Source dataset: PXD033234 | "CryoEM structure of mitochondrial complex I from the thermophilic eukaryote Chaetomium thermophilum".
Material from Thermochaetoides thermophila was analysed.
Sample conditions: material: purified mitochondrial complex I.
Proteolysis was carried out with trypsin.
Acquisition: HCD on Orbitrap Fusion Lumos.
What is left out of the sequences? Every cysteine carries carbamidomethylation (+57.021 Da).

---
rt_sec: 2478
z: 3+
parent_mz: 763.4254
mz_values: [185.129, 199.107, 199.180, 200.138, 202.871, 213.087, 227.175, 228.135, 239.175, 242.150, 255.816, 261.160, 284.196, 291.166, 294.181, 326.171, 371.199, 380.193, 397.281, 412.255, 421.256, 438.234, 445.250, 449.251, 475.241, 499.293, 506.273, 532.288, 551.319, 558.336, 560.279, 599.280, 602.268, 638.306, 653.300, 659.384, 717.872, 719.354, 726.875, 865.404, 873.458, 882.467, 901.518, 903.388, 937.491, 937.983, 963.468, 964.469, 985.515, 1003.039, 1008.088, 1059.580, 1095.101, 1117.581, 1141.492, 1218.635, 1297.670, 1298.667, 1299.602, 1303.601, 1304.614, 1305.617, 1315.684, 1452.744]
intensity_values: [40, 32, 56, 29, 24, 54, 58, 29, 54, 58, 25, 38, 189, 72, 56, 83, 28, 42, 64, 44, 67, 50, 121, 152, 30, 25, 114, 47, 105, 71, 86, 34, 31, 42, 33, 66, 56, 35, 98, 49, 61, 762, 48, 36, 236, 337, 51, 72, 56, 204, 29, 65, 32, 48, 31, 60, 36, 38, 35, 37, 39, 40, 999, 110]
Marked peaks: 445.250 is y4; 558.336 is y5; 659.384 is y6; 901.518 is y8; 1117.581 is y10; 1218.635 is y11; 1315.684 is y12; 1452.744 is y13; 726.875 is y13 2+; 882.467 is y16 2+; 1003.039 is y18 2+; 1059.580 is y19 2+; 1095.101 is y20 2+; 284.196 is b3; 397.281 is b4; 1297.670 is y12-H2O; 1298.667 is y12-NH3; 717.872 is y13-H2O 2+; 873.458 is y16-H2O 2+; 937.491 is y17-H2O 2+; 937.983 is y17-NH3 2+; 185.129 is internal AI; 199.107 is internal PT; 199.180 is internal IL-CO; 227.175 is internal IL; 242.150 is internal LQ; 449.251 is internal PTLH
Possible sequences:
* VAILQPTLHPTSEELTIGNVR (99%)
Theoretical neutral mass: 2287.2536 Da; Precursor mass error: +0.3 ppm; Bond coverage: 13 of 20; Protein: Small COPII coat GTPase SAR1 (CTHT_0024190, G0S5B2); Location: 45-65; Protein's organism: Chaetomium thermophilum; Precursor neutral mass: 2287.254 Da